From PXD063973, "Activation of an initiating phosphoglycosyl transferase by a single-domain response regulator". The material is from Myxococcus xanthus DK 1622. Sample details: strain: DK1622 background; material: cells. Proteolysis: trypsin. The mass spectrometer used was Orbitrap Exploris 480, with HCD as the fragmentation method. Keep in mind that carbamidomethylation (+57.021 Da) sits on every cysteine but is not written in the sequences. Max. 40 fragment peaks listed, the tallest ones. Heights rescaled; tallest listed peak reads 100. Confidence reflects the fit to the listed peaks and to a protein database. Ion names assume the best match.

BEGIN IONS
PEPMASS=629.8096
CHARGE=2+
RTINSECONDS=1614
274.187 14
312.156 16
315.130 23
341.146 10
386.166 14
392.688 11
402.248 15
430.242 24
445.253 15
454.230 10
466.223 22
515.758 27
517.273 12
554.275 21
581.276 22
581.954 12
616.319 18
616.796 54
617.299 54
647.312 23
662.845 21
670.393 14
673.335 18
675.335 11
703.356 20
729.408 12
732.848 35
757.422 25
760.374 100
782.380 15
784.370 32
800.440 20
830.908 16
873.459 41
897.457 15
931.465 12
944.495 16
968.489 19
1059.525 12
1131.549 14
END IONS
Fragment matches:
402.248	y4
517.273	y5
703.356	y6
760.374	y7
873.459	y8
944.495	y9
1059.525	y10
315.130	b4
386.166	b5
Interpretation: AGADALGWDLGGR [near certain, 99%]
Elemental formula: C54H83N17O18 | Precursor error: -4.4 ppm | Intensity explained: 29% | Bonds covered: 7 of 12 | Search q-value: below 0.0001 | Neutral mass: 1257.605 Da